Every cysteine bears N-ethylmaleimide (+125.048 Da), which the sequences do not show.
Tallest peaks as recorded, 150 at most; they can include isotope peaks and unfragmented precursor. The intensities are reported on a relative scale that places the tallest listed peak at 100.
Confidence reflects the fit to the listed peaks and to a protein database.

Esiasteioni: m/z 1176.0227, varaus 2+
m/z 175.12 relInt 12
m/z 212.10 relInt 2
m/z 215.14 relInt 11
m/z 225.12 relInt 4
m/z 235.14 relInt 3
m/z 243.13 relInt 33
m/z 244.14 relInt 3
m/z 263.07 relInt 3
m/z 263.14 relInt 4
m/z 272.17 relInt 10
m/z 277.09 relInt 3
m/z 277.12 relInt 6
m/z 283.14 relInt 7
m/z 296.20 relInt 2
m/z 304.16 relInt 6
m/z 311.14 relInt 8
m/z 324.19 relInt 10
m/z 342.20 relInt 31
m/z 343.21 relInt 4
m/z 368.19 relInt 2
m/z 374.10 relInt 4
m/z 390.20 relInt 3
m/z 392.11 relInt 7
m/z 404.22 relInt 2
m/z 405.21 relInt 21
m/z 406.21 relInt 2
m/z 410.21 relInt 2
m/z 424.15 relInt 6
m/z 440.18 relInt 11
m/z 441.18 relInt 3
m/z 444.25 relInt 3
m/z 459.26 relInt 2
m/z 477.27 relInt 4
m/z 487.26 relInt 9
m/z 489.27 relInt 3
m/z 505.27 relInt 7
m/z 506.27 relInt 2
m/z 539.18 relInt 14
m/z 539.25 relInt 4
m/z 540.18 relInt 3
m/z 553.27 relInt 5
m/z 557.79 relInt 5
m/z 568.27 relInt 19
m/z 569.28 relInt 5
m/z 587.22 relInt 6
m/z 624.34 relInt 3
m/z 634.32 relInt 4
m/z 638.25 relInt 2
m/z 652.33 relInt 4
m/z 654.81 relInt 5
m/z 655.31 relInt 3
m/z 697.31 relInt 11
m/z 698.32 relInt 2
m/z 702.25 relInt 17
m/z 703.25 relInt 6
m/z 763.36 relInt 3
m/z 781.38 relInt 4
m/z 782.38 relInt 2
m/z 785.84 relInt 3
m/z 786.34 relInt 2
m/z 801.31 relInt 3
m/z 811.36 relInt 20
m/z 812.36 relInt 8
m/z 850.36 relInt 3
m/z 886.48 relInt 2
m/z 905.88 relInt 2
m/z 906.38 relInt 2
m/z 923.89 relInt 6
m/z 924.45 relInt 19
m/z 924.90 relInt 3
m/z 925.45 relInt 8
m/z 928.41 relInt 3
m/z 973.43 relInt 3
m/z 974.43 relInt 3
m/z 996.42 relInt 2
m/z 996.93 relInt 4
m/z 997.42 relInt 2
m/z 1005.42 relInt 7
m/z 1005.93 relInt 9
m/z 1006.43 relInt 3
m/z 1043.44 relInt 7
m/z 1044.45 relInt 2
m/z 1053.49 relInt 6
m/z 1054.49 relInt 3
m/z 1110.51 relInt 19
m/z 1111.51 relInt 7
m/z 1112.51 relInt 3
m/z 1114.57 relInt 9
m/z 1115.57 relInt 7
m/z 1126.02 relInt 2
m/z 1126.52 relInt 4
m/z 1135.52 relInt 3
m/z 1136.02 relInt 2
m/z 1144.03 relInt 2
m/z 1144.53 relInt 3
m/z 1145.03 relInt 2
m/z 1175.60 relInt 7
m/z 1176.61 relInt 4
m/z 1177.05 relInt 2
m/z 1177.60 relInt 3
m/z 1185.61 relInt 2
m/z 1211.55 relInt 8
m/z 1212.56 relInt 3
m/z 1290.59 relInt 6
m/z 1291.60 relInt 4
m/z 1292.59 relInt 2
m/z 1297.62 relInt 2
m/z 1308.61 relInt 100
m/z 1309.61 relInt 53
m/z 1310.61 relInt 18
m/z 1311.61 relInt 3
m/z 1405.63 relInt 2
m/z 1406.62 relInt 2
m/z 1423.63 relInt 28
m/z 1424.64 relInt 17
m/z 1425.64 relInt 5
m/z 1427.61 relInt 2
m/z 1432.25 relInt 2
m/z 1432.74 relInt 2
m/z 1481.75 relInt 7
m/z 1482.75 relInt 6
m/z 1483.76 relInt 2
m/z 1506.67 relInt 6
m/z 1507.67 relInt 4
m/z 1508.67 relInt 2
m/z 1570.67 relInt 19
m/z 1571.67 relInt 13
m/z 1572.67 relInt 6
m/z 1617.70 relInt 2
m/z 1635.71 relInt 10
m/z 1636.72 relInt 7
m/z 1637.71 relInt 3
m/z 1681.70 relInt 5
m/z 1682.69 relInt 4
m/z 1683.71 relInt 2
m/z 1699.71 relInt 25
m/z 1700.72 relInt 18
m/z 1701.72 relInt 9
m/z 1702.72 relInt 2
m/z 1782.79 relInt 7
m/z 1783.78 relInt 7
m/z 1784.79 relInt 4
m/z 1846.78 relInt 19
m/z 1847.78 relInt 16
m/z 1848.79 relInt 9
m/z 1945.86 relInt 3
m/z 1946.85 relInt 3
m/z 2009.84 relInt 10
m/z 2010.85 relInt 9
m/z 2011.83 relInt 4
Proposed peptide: ELVYFEM(ox)DPTGELNEYTER, probability 0.99
Modified residues: oxidation on M7 | Calculated mass: 2350.0311 Da | Precursor error: -0.1 ppm | Explained intensity: 86% | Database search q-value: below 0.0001 | Neutral mass: 2350.031 Da | Residues whose order the peaks leave open: E1-L2
Interpreted peaks: 1308.61 y11+ | 1309.61 y11+ M+1 | 243.13 b2+ | 342.20 b3+ | 1423.63 y12+ | 1699.71 y14+ | 405.21 y3+ | 811.36 y6+ | 924.45 y7+ | 1110.51 y9+ | 568.27 y4+ | 1570.67 y13+ | 1846.78 y15+ | 1310.61 y11+ M+2 | 1700.72 y14+ M+1 | 1424.64 y12+ M+1 | 1847.78 y15+ M+1 | 539.18 int FEM(ox)D | 1571.67 y13+ M+1 | 175.12 y1+ | 215.14 a2+ | 440.18 int YFE | 697.31 y5+ | 2009.84 y16+ | 1635.71 y14-CH4SO+ | 324.19 b3-H2O+ | 2010.85 y16+ M+1 | 1005.93 y16++ M+1 | 487.26 b4-H2O+ | 1701.72 y14+ M+2 | 1848.79 y15+ M+2 | 925.45 y7+ M+1 | 311.14 int YF | 812.36 y6+ M+1 | 1211.55 y10+ | 1005.42 y16++ | 392.11 int EM(ox)D | 1636.72 y14-CH4SO+ M+1 | 283.14 int YF-CO | 1783.78 y15-CH4SO+ M+1 | 505.27 b4+ | 1043.44 b8+ | 1782.79 y15-CH4SO+ | 1111.51 y9+ M+1 | 304.16 y2+ | 1572.67 y13+ M+2 | 277.12 int FE | 1506.67 y13-CH4SO+ | 1053.49 y8+ | 424.15 int FEM(ox) | 923.89 y15++ | 1290.59 y11-H2O+ | 587.22 int YFEM(ox) | 1681.70 y14-H2O+ | 654.81 y11++ | 569.28 y4+ M+1 | 1425.64 y12+ M+2 | 652.33 b5+ | 477.27 a4+ | 374.10 int EM(ox)D-H2O | 634.32 b5-H2O+ | 263.14 int VY | 996.93 y16-H2O++ M+1 | 225.12 b2-H2O+ | 343.21 b3+ M+1 | 1682.69 y14-H2O+ M+1 | 1507.67 y13-CH4SO+ M+1 | 1291.60 y11-H2O+ M+1 | 539.25 int VYFE | 1784.79 y15-CH4SO+ M+2 | 781.38 b6+ | 1006.43 y16++ M+2 | 624.34 a5+ | 763.36 b6-H2O+ | 235.14 int VY-CO | 244.14 b2+ M+1 | 973.43 y16-CH4SO++ | 1212.56 y10+ M+1 | 277.09 int EM(ox) | 1637.71 y14-CH4SO+ M+2 | 785.84 y13++ | 1946.85 y16-CH4SO+ M+1 | 928.41 b7+ | 1054.49 y8+ M+1 | 1112.51 y9+ M+2 | 850.36 y14++ | 263.07 int M(ox)D | 1144.53 prec-CH4SO++ M+1 | 540.18 int FEM(ox)D M+1 | 1311.61 y11+ M+3 | 1945.86 y16-CH4SO+ | 441.18 int YFE M+1 | 655.31 y11++ M+1 | 410.21 int VYF | 506.27 b4+ M+1 | 1292.59 y11-H2O+ M+2 | 1144.03 prec-CH4SO++ | 1405.63 y12-H2O+ | 1683.71 y14-H2O+ M+2 | 1702.72 y14+ M+3 | 996.42 y16-H2O++ | 782.38 b6+ M+1 | 406.21 y3+ M+1 | 1044.45 b8+ M+1 | 997.42 y16-H2O++ M+2 | 1427.61 b12+ | 1145.03 prec-CH4SO++ M+2 | 786.34 y13++ M+1 | 1508.67 y13-CH4SO+ M+2 | 698.32 y5+ M+1

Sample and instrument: The sample is from Drosophila melanogaster. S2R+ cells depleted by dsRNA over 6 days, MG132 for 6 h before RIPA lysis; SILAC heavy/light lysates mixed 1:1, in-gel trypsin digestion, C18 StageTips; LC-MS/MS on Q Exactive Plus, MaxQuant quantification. Recorded for this sample: strain: S2R+; material: cells; genotype: control knockdown (lacZ dsRNA). The digesting enzyme was trypsin. Mass spectrometer Q Exactive Plus, fragmentation HCD.